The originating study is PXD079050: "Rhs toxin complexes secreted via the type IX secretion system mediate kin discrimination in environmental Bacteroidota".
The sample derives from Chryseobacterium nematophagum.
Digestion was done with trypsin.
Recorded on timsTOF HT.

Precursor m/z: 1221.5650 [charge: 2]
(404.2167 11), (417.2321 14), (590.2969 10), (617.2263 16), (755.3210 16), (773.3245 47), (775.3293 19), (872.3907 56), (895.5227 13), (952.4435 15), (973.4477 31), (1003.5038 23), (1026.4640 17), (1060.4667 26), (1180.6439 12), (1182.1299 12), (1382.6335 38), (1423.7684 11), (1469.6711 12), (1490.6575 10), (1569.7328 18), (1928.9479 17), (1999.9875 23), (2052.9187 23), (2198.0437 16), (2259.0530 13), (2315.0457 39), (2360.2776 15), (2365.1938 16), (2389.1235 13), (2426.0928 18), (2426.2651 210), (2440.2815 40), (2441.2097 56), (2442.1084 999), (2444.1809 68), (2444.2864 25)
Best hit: AGGMGDQGVVTSPDAFSQFWN[Deamidated]AAK
Match probability: 85%
PTMs: deamidation on N21
Chemical formula: C107H156N28O36S
Calculated monoisotopic mass: 2441.0958 Da
Mass error: +8.1 ppm
Share of listed intensity explained: 65%
Backbone bonds with an ion: 8 of 23
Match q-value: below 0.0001
Taxon: Chryseobacterium nematophagum
Observed mass: 2441.115 Da
Peak labels: {"404.22": "y4", "590.30": "y5", "617.23": "b7", "755.32": "b9-H2O", "773.32": "b9", "872.39": "b10", "952.44": "y8", "973.45": "b11", "1026.46": "y19-NH3(2+)", "1060.47": "b12", "1382.63": "y12", "1469.67": "y13", "1490.66": "b16", "2442.11": "p"}